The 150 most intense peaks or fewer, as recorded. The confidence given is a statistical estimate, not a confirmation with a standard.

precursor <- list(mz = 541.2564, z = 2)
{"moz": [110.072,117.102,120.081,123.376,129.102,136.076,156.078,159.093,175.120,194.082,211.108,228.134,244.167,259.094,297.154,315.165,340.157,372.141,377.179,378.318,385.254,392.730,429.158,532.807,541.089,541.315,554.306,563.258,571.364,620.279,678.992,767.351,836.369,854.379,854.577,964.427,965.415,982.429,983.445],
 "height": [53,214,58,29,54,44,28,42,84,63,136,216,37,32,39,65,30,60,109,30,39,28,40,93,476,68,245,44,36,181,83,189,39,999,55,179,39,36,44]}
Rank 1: VQSFGWSDR - 99%
Mods: none; Molecular formula: C48H68N14O15; Calculated monoisotopic mass: 1080.4989 Da; Share of listed intensity explained: 57%; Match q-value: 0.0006; Observed mass: 1080.498 Da; Cleavage: one end was not made by the enzyme; Stretches of unproven order: S7-D8
Identified fragments:
- 854.38: y7
- 228.13: b2
- 767.35: y6
- 620.28: y5
- 964.43: y8-H2O
- 211.11: b2-NH3
- 377.18: y3
- 175.12: y1
- 315.17: b3
- 120.08: F immonium
- 563.26: y4
- 159.09: W immonium
- 297.15: b3-H2O
- 836.37: y7-H2O
- 965.42: y8-NH3
- 982.43: y8

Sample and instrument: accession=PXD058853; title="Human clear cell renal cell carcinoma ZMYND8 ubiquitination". Organism: Homo sapiens. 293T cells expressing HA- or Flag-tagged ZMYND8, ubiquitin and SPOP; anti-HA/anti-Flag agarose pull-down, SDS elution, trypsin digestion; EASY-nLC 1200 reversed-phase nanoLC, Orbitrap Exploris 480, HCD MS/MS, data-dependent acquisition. Sample conditions: strain: HEK293T; material: cell lysate immunoprecipitate; genotype: overexpression of tagged ZMYND8, ubiquitin and SPOP. Digested with trypsin. The software merged each recognised isotope cluster into one peak at charge 1.